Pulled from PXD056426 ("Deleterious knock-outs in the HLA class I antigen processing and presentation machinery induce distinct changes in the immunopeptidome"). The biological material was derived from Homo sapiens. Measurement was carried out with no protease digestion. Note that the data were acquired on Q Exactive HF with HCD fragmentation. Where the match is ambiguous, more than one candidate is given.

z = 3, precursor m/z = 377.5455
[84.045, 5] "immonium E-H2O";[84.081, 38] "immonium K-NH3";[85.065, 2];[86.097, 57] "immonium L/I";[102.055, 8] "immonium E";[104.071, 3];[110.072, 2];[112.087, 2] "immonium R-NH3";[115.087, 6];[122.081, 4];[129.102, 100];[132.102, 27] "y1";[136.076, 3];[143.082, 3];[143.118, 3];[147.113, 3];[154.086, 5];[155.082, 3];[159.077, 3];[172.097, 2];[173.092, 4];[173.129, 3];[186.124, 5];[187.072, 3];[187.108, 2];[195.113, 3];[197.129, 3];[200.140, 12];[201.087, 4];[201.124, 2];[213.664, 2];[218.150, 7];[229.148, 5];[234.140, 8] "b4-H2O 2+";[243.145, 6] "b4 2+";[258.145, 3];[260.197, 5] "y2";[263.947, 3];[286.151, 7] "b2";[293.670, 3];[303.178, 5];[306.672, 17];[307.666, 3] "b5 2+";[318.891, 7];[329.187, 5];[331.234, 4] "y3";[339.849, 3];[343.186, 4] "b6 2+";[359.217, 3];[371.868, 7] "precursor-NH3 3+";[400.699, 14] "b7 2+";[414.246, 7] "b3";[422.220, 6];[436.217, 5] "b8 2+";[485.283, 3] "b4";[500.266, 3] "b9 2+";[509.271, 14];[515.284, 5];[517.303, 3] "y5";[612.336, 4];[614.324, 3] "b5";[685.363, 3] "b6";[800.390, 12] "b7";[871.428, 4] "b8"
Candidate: REKAEADAKL
ID confidence: 0.99
Elemental formula: C47H83N15O17
Calculated monoisotopic mass: 1129.6091 Da
Precursor error: +4.9 ppm
Share of listed intensity explained: 46%
Bond coverage: 8 of 9
Protein match: Citron Rho-interacting kinase (CIT, O14578)
Observed mass: 1129.615 Da